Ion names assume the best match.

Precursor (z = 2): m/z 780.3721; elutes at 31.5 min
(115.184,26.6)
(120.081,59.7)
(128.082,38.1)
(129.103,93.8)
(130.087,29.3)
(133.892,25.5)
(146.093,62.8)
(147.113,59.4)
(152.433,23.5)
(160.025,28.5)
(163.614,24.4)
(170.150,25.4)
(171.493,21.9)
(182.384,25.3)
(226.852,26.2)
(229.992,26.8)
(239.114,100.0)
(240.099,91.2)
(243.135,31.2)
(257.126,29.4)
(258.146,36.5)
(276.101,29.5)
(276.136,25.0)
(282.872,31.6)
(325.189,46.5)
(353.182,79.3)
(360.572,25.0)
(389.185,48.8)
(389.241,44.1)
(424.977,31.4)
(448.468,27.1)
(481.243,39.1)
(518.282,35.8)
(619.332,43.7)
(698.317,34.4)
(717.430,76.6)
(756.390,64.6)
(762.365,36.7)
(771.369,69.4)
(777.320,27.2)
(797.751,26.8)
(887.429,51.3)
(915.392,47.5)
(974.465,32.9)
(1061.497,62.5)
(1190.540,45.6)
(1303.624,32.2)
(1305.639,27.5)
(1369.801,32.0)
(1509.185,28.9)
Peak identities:
mz,ion
239.114,b2-H2O
129.103,y1-H2O
240.099,b2-NH3
353.182,b3-NH3
771.369,parent-H2O²⁺
756.390,y6
1061.497,y9
147.113,y1
887.429,y7
1190.540,y10
389.241,y3
619.332,y5
481.243,b4-H2O
258.146,y2-H2O
518.282,y4
698.317,b12-H2O²⁺
974.465,y8
1303.624,y11
243.135,int LE
257.126,b2
130.087,y1-NH3
Hits:
1. QQLESSMHTELEK (prob. 0.99)
Calculated mass: 1558.7297 Da
Explained intensity: 53%
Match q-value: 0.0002
Neutral mass: 1558.730 Da
Order not fixed by the main ion series: L11-E12

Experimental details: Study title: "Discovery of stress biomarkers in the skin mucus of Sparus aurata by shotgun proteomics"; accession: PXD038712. Taxonomy: Sparus aurata. Sample conditions: material: skin mucus; treatment: hypoxia. The peptides result from digestion with trypsin. Source instrument: Q Exactive.